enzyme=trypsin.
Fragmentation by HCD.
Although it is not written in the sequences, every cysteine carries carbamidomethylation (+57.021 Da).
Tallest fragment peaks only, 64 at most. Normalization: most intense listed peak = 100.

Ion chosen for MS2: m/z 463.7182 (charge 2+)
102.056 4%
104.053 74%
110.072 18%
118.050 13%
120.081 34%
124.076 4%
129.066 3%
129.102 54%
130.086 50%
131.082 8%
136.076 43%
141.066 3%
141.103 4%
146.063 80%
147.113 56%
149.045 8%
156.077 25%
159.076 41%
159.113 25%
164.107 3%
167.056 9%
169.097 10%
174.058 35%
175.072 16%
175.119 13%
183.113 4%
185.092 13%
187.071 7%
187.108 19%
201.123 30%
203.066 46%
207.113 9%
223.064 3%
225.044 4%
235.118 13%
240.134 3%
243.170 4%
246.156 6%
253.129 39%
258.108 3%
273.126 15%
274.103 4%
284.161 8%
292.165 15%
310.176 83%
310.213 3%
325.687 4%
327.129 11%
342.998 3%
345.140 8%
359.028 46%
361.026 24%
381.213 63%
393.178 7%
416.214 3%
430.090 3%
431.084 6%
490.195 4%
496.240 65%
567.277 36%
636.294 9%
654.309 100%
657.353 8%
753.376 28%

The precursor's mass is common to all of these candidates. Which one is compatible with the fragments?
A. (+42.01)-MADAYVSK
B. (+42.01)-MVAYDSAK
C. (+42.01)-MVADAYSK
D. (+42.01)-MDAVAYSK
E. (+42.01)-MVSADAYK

Answer: E, (+42.01)-MVSADAYK.

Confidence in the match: very high, 99%
Ion assignments:
  104.053 Imm-M
  129.102 y1-H2O
  130.086 y1-NH3
  131.082 int(SA-CO)
  136.076 Imm-Y
  141.066 int(SA-H2O)
  146.063 a1
  147.113 y1
  159.076 int(SA)
  159.113 int(VS-CO)
  169.097 int(VS-H2O)
  174.058 b1
  187.071 int(AD)
  187.108 int(VS)
  258.108 int(ADA)
  273.126 b2
  274.103 int(SAD)
  292.165 y2-H2O
  310.176 y2
  345.140 int(SADA)
  381.213 y3
  496.240 y4
  567.277 y5
  636.294 y6-H2O
  654.309 y6
  753.376 y7